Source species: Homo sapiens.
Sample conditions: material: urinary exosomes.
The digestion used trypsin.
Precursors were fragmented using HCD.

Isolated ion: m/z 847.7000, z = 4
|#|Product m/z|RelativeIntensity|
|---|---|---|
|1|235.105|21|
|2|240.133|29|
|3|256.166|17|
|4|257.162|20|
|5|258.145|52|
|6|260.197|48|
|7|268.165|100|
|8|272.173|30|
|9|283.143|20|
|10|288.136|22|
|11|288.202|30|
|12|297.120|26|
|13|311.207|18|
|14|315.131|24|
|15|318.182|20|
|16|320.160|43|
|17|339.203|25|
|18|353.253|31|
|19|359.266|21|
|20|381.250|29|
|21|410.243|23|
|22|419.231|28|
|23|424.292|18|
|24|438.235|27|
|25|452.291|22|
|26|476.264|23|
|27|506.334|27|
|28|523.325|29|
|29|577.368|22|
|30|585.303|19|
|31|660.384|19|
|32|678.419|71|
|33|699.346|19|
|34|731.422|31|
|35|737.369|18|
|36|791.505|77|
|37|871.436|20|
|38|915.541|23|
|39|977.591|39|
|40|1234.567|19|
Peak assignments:
ion	m/z
a2+	256.166
y2+	260.197
int AFV	318.182
int TAF	320.160
y3+	359.266
int TAFV	419.231
y4+	506.334
y5+	577.368
y6+	678.419
y7+	791.505
y8+	977.591
Interpretation: (+42.01)-IQQFRKADGSYAAWLSRDSSTWLTAFVLK
Confidence: probable
Monoisotopic mass: 3386.7412 Da | Mass error: +8.8 ppm | Explained intensity: 34%